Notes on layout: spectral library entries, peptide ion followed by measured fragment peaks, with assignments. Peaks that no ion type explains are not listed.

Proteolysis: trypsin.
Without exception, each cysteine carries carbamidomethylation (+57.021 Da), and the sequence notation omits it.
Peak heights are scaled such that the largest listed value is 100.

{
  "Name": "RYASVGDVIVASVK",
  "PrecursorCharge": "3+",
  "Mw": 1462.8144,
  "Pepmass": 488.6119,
  "mz": [129.1021,130.0862,136.0754,147.1126,185.1645,187.1076,213.1590,246.1810,333.2122,404.2493,460.2292,478.2400,503.3179,549.3126,577.3085,616.4013,634.3273,749.3560,848.4246],
  "rel_int": [18,12,11,19,13,12,11,10,14,25,14,31,47,14,10,44,10,100,25],
  "label": ["y1-18","y1-17","Imm-Y","y1","VI-28 internal","SV internal","VI internal","y2","y3","y4","b4-18","b4","y5","a5","b5","y6","b6","b7","b8"]
}
Estimated confidence: firm

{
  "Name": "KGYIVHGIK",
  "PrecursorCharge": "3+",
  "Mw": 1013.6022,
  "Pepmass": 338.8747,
  "mz": [110.0715,129.1023,130.0863,136.0757,147.1127,169.0969,193.0970,195.0874,221.0919,227.6420,237.1341,308.1713,317.2182,332.1601,333.1985,334.1748,341.1893,349.7021,369.7002,407.2390,443.7610,445.2437,454.2765,544.3125,553.3453,666.4297],
  "rel_int": [88,100,54,76,72,18,93,36,24,30,14,29,59,29,30,15,20,14,24,20,17,29,66,16,60,45],
  "label": ["Imm-H","y1-18","y1-17","Imm-Y","y1","b2-17","GY-28 internal","HG internal","GY internal","y4^2","VH internal","HGI internal","y3","b3-17","precursor-17^3","GYI internal","b6-17^2","b6^2","b7-17^2","IVHG internal","y8^2","b4-17","y4","b5-17","y5","y6"]
}
Estimated confidence: firm

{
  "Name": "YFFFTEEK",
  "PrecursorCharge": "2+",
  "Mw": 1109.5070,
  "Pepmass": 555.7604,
  "mz": [120.0808,129.1023,130.0864,136.0755,147.1122,258.1443,267.1488,276.1547,283.1437,295.1429,311.1390,387.1856,506.2448,653.3127,800.3812,947.4449],
  "rel_int": [65,7,5,100,6,12,5,6,60,6,6,13,19,15,35,13],
  "label": ["Imm-F","y1-18","y1-17","Imm-Y","y1","y2-18","FF-28 internal","y2","a2","FF internal","b2","y3-18","y4","y5","y6","y7"]
}
Estimated confidence: firm

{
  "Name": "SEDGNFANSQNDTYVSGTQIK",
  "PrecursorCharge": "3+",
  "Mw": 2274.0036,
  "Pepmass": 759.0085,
  "mz": [101.0707,120.0805,129.1023,130.0859,136.0755,147.1124,189.0863,202.0823,217.0812,260.1960,287.0976,332.1080,374.1663,546.3236,633.3558,732.4236,895.4872,996.5326,1225.6018],
  "rel_int": [8,28,8,8,78,24,34,7,36,10,7,9,9,25,100,71,32,13,22],
  "label": ["Imm-Q","Imm-F","y1-18","y1-17","Imm-Y","y1","a2","NS internal","b2","y2","DGN internal","b3","SGTQ internal","y5","y6","y7","y8","y9","y11"]
}
Estimated confidence: firm

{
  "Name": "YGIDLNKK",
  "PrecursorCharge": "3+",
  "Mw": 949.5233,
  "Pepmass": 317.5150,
  "mz": [129.1022,130.0863,136.0757,147.1127,275.2077,286.1391,372.2252,389.2501,394.2368,502.3338,600.3340,617.3605],
  "rel_int": [37,19,100,38,6,4,5,12,8,10,5,41],
  "label": ["y1-18","y1-17","Imm-Y","y1","y2","GID internal","y3-17","y3","y7^2","y4","y5-17","y5"]
}
Estimated confidence: firm

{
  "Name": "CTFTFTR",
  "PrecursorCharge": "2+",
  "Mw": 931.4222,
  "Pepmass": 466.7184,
  "mz": [120.0809,133.0431,158.0927,175.1187,221.1287,234.0903,244.0754,249.1229,259.1398,262.0853,276.1670,423.2350,524.2819,671.3494,772.3968],
  "rel_int": [39,27,6,32,7,30,5,6,6,15,6,21,54,100,30],
  "label": ["Imm-F","a1","y1-17","y1","TF-28 internal","a2","b2-18","TF internal","y2-17","b2","y2","y3","y4","y5","y6"]
}
Estimated confidence: firm